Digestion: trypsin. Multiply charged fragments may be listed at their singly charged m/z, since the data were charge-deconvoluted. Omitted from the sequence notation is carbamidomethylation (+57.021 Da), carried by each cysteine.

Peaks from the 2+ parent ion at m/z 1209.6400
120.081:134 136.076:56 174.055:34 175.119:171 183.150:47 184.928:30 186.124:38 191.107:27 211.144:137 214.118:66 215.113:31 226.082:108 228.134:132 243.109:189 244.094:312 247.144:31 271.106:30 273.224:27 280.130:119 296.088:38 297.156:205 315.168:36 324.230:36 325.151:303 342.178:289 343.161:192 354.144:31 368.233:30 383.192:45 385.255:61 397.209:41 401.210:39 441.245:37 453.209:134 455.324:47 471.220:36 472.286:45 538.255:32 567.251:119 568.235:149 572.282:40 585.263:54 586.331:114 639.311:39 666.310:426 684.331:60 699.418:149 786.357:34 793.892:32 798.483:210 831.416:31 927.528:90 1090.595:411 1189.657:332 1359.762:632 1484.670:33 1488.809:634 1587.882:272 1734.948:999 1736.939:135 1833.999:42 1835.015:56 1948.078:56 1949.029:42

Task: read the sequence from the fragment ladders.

The precursor appears at m/z 1209.6400 with charge 2+; its neutral mass is 2417.265 Da.

Starting from water plus a proton (19.018), the y series reads from the C-terminus:
y1 175.119: +156.101 = R
y3 385.255: +210.136 = a gap consistent with L/I + P
y4 472.286: +87.031 = S
y5 586.331: +114.045 = N
y6 699.418: +113.087 = L/I
y7 798.483: +99.065 = V
y8 927.528: +129.045 = E
y9 1090.595: +163.067 = Y
y10 1189.657: +99.062 = V
y12 1359.762: +170.105 = a gap consistent with A + V, or G + L/I
y13 1488.809: +129.047 = E
y14 1587.882: +99.073 = V
y15 1734.948: +147.066 = F
y16 1833.999: +99.051 = V
How far from the last y ion to MH+? 584.27 = an open gap

Beginning at a proton (1.007), read the b ions from the N-terminus:
b2 244.094: +243.087 = a gap consistent with D + Q, or E + N, or G + W
b3 343.161: +99.067 = V
b4 471.220: +128.059 = Q
b5 585.263: +114.043 = N
b6 684.331: +99.068 = V

The steps fix <243.087>VQNVFVE<170.105>VYEVLNS<210.136>R, where a mass stands for residues that they leave open. L is written for L/I.

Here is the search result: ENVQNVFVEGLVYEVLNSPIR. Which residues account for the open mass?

243.087 = EN (calculated 243.086)
170.105 = GL (calculated 170.106)
210.136 = PI (calculated 210.137)
The whole peptide comes to 2417.259 Da, against 2417.265 measured.

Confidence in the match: 99%
What each peak is:
ion	m/z
imm. F	120.08
imm. Y	136.08
y1	175.12
internal PI-CO	183.15
internal NV-CO	186.12
internal PI	211.14
internal NV	214.12
internal QN-CO	215.11
b2-H2O	226.08
internal VQ	228.13
internal QN	243.11
b2	244.09
internal VF	247.14
a3	315.17
b3-H2O	325.15
internal NVQ	342.18
b3	343.16
y3-NH3	368.23
y3	385.26
internal VQNV	441.25
b4-H2O	453.21
b4	471.22
y4	472.29
b5-H2O	567.25
b5-NH3	568.24
b5	585.26
y5	586.33
b6	684.33
y6	699.42
y7	798.48
y8	927.53
y9	1090.60
y10	1189.66
y12	1359.76
y13	1488.81
y14	1587.88
y15	1734.95
y16	1834.00
y16 isotope	1835.02
y17	1948.08